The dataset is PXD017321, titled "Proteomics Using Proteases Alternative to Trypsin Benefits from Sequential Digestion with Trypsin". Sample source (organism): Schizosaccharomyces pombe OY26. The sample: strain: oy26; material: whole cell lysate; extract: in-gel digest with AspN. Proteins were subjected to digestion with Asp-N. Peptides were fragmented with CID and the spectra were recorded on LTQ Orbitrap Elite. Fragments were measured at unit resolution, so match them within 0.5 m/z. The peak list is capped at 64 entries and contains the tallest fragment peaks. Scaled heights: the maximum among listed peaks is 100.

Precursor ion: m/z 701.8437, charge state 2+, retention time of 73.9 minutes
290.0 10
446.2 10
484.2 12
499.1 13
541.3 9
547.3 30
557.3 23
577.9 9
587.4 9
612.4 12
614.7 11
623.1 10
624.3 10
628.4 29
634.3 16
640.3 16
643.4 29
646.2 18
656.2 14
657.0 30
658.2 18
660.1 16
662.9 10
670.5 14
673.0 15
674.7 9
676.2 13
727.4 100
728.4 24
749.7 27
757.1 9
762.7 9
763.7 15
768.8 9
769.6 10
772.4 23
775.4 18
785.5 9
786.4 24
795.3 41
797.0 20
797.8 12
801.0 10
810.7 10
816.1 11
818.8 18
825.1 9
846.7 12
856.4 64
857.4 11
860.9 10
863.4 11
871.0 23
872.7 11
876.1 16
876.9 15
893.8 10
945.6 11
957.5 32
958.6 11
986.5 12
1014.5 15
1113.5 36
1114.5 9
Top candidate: DDARVAVETGVDGV, probability 99%
Calculated monoisotopic mass: 1401.6736 Da
Error: -0.5 ppm
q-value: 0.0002
Organism: Schizosaccharomyces pombe
Residues the ladder does not order: D1-R4, D12-V14
Fragment ions: y3 = 290.0, y5 = 446.2, y6 = 547.3, b5 = 557.3, b6 = 628.4, y7 = 676.2, b7 = 727.4, b7 isotope = 728.4, y8 = 775.4, b8 = 856.4, b8 isotope = 857.4, y10 = 945.6, b9 = 957.5, b9 isotope = 958.6, b10 = 1014.5, b11 = 1113.5, b11 isotope = 1114.5